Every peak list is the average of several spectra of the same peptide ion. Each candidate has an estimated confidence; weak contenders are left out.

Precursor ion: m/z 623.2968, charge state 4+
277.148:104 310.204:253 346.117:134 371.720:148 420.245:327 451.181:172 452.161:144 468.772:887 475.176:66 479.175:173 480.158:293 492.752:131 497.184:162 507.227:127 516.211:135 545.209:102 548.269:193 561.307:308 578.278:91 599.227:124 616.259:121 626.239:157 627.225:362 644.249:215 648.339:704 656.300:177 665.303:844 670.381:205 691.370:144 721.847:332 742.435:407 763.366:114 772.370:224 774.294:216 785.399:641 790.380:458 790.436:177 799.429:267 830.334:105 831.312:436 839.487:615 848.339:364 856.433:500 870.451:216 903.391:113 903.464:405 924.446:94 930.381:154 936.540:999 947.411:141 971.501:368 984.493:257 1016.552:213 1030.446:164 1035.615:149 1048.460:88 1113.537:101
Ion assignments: {"internal-SEE": 346.117, "b4-H2O": 479.175, "b4-NH3": 480.158, "y9++": 492.752, "b4": 497.184, "b9-NH3++": 516.211, "y15+++": 548.269, "y5": 561.307, "b11-NH3++": 616.259, "b5-H2O": 626.239, "b5-NH3": 627.225, "b5": 644.249, "y6": 648.339, "y12-H2O++": 656.300, "y12++": 665.303, "y13++": 721.847, "y14-H2O++": 763.366, "y14++": 772.370, "b6-NH3": 774.294, "y7": 785.399, "b7-H2O": 830.334, "b7-NH3": 831.312, "b7": 848.339, "y8": 856.433, "b8-NH3": 930.381, "b8": 947.411, "y9": 984.493, "b9-H2O": 1030.446, "b9": 1048.460, "y10": 1113.537}
Peptide call: QC[Carbamidomethyl]AHFFGVTISEEQAHSGMVVR
Probability: 99%
Close rivals: n/a
PTMs: carbamidomethylation on C2
Bond coverage: 12 of 21

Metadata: The biological source of the sample is Zea mays. Tandem mass spectra were obtained by CID.